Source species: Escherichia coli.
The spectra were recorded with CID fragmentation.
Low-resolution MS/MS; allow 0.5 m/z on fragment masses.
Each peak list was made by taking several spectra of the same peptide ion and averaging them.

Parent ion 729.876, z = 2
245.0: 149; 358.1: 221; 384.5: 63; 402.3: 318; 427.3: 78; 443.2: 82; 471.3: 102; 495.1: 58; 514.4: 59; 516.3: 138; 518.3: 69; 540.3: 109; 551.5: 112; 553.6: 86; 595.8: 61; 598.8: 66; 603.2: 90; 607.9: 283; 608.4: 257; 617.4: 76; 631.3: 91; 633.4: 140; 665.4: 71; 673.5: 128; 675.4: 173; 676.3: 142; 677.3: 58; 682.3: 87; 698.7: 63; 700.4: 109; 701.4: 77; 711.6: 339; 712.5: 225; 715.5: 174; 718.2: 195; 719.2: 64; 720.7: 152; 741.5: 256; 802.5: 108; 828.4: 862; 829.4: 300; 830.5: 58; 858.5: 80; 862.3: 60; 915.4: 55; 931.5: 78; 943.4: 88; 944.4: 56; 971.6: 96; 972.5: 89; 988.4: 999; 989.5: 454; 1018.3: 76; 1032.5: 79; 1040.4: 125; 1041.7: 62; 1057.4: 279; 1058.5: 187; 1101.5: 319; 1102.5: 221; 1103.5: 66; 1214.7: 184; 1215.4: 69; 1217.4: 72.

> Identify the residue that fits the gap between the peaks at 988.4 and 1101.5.
The gap amounts to 113.1; the matching residue is leucine or isoleucine (L/I) at residue mass 113.1.

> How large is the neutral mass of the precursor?
Result 1457.737 Da; calc: (m/z − 1.00728) × 2.

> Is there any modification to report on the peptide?
Yes, it carries carbamidomethylation on C5.

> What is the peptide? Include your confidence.
IMLLC(cam)SPQNPTGK, probability 0.99

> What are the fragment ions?
988.4 is y9, 828.4 is y8, 989.5 is y9 13C, 1101.5 is y10, 402.3 is y4, 829.4 is y8 13C, 607.9 is y11^2, 1057.4 is b9, 741.5 is y7, 358.1 is b3, 1102.5 is y10 13C, 718.2 is b6, 1058.5 is b9 13C, 1214.7 is y11, 720.7 is p-H2O^2, 245.0 is b2, 516.3 is y5, 673.5 is y12^2, 1040.4 is b9-NH3, 551.5 is y10^2, 700.4 is b6-H2O, 471.3 is b4, 631.3 is b5, 603.2 is a5, 943.4 is b8, 443.2 is a4, 598.8 is y11-H2O^2, 719.2 is b6 13C, 944.4 is b8 13C, 915.4 is a8

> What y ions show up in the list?
y4, y5, y7, y8, y9, y10, y11 and y12.

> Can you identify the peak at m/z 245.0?
m/z 245.0 corresponds to b2, i.e. the first 2 residues (IM), charge 1+.

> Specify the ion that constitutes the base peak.
At m/z 988.4 the ion is y9, which denotes the last 9 residues (CSPQNPTGK), charge 1+.

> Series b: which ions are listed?
b2, b3, b4, b5, b6, b8 and b9.